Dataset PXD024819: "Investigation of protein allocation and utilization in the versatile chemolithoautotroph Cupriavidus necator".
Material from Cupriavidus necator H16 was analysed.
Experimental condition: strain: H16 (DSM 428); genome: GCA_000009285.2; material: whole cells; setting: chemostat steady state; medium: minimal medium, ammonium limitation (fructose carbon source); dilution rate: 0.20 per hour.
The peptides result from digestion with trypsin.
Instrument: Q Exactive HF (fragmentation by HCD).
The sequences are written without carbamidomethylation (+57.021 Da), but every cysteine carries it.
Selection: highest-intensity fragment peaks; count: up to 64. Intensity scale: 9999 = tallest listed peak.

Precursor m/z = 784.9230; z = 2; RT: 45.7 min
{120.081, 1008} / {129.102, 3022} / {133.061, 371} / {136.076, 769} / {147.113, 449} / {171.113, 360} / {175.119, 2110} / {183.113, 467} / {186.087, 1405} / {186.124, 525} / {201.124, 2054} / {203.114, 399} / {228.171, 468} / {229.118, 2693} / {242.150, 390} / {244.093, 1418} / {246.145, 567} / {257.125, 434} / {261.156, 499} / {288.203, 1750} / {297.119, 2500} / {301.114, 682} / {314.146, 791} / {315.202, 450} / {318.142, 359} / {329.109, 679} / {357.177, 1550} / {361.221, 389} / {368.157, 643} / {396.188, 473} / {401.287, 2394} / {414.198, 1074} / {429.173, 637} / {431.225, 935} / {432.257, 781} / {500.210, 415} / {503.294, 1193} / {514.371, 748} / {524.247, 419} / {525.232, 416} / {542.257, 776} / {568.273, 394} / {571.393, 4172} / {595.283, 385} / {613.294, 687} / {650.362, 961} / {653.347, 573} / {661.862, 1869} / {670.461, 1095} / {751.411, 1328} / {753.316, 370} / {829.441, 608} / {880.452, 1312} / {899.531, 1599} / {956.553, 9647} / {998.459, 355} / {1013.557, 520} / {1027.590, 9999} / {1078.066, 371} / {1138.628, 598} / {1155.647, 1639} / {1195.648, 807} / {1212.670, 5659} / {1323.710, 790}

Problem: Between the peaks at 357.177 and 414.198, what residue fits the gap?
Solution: The step is 57.021; glycine (G) has residue mass 57.021 and matches it.

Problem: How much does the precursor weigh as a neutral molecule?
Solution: Applying (m/z − 1.00728) × 2 yields 1567.831 Da.

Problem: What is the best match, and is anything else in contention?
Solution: LDQGQAGDNVGLLLR (confidence 0.99)

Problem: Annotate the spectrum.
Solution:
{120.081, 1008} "none" / {129.102, 3022} "none" / {133.061, 371} "none" / {136.076, 769} "none" / {147.113, 449} "none" / {171.113, 360} "int. GL" / {175.119, 2110} "y1+" / {183.113, 467} "none" / {186.087, 1405} "int. QG" / {186.124, 525} "none" / {201.124, 2054} "a2+" / {203.114, 399} "none" / {228.171, 468} "none" / {229.118, 2693} "b2+" / {242.150, 390} "none" / {244.093, 1418} "int. DQ" / {246.145, 567} "none" / {257.125, 434} "int. GQA" / {261.156, 499} "none" / {288.203, 1750} "y2+" / {297.119, 2500} "none" / {301.114, 682} "int. DQG" / {314.146, 791} "int. QGQ" / {315.202, 450} "none" / {318.142, 359} "none" / {329.109, 679} "none" / {357.177, 1550} "b3+" / {361.221, 389} "none" / {368.157, 643} "none" / {396.188, 473} "b4-H2O+" / {401.287, 2394} "y3+" / {414.198, 1074} "b4+" / {429.173, 637} "int. DQGQ" / {431.225, 935} "none" / {432.257, 781} "none" / {500.210, 415} "none" / {503.294, 1193} "none" / {514.371, 748} "y4+" / {524.247, 419} "b5-H2O+" / {525.232, 416} "b5-NH3+" / {542.257, 776} "b5+" / {568.273, 394} "none" / {571.393, 4172} "y5+" / {595.283, 385} "b6-H2O+" / {613.294, 687} "b6+" / {650.362, 961} "none" / {653.347, 573} "none" / {661.862, 1869} "y13-H2O++" / {670.461, 1095} "y6+" / {751.411, 1328} "none" / {753.316, 370} "none" / {829.441, 608} "none" / {880.452, 1312} "none" / {899.531, 1599} "y8+" / {956.553, 9647} "y9+" / {998.459, 355} "b10+" / {1013.557, 520} "none" / {1027.590, 9999} "y10+" / {1078.066, 371} "none" / {1138.628, 598} "y11-NH3+" / {1155.647, 1639} "y11+" / {1195.648, 807} "y12-NH3+" / {1212.670, 5659} "y12+" / {1323.710, 790} "y13-NH3+"

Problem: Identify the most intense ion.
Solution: The peak at m/z 1027.590 is y10+: the last 10 residues (AGDNVGLLLR), charge 1+.

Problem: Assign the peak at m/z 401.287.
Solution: m/z 401.287 corresponds to y3+, i.e. the last 3 residues (LLR), charge 1+.